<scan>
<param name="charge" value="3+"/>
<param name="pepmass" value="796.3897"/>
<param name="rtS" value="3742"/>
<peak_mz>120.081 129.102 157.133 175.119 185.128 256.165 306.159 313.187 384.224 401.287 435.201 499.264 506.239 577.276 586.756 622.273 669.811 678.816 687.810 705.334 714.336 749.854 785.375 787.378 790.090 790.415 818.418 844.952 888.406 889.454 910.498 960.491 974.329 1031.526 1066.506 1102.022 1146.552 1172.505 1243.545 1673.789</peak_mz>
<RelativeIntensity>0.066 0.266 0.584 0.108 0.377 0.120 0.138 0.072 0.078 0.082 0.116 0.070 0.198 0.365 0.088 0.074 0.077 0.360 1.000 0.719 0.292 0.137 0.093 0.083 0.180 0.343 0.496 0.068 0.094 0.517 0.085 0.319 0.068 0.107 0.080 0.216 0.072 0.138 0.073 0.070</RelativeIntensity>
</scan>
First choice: AIAGASDKPVDESDAAAIQAAEMR (0.99)
Molecular formula: C98H163N29O38S | Monoisotopic mass: 2386.1435 Da | Share of listed intensity explained: 68% | Cleavages seen: 17 of 23 | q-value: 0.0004 | Neutral mass: 2386.147 Da | Termini: one end was not made by the enzyme
Fragment ions:
- 175.119: y1
- 306.159: y2
- 435.201: y3
- 506.239: y4
- 577.276: y5
- 705.334: y6
- 818.418: y7
- 889.454: y8
- 960.491: y9
- 1031.526: y10
- 1146.552: y11
- 1673.789: y16
- 1066.506: y21^2
- 1102.022: y22^2
- 185.128: b2
- 256.165: b3
- 313.187: b4
- 384.224: b5
- 910.498: b10
- 678.816: b14^2
- 714.336: b15^2
- 749.854: b16^2
- 785.375: b17^2
- 669.811: b14-18^2
- 157.133: a2

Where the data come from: Recorded for this sample: material: tempeh; extract: SDS lysate, S-Trap tryptic peptides. Cleaved with trypsin. These are HCD spectra acquired on Orbitrap Exploris 480.